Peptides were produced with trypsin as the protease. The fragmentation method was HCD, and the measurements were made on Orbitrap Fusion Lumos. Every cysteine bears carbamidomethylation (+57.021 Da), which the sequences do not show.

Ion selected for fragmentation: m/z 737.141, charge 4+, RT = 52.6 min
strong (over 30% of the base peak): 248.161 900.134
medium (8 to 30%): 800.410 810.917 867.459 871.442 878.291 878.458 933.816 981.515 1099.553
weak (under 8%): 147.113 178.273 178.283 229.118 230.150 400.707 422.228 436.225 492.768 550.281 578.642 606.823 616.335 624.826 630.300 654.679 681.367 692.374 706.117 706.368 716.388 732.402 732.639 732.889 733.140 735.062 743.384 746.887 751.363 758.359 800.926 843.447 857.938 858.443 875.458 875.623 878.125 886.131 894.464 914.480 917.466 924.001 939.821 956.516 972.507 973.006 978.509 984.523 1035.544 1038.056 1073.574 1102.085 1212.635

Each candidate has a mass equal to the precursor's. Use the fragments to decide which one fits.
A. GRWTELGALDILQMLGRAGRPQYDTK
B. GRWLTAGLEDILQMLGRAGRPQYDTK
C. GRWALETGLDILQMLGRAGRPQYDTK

Final answer: A, GRWTELGALDILQMLGRAGRPQYDTK. A count of matched b and y ions gives 33 for A, 22 for B and 26 for C.

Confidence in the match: 99%
Fragment matches:
| m/z | ion |
|---|---|
| 900.134 | b24+++ |
| 248.161 | y2 |
| 981.515 | y17++ |
| 871.442 | b8 |
| 867.459 | y15++ |
| 1099.553 | b10 |
| 810.917 | y14++ |
| 800.410 | b7 |
| 933.816 | b25+++ |
| 924.001 | y16++ |
| 1038.056 | y18++ |
| 733.140 | precursor-NH3++++ 13C |
| 630.300 | b5 |
| 732.889 | precursor-NH3++++ |
| 1102.085 | y20++ |
| 230.150 | y2-H2O |
| 743.384 | b6 |
| 746.887 | y13++ |
| 973.006 | y17-NH3++ |
| 147.113 | y1 |
| 550.281 | b10++ |
| 436.225 | b8++ |
| 1212.635 | b11 |
| 692.374 | y18+++ |
| 732.639 | precursor-H2O++++ |
| 616.335 | y16+++ |
| 984.523 | b9 |
| 972.507 | y17-H2O++ |
| 732.402 | b20+++ |
| 400.707 | b7++ |
| 1073.574 | y19++ |
| 735.062 | y20+++ |
| 843.447 | a8 |
| 229.118 | int. LD |
| 606.823 | b11++ |
| 624.826 | y11++ |
| 578.642 | y15+++ |
| 492.768 | b9++ |
| 654.679 | y17+++ |
| 681.367 | y12++ |
| 751.363 | y6 |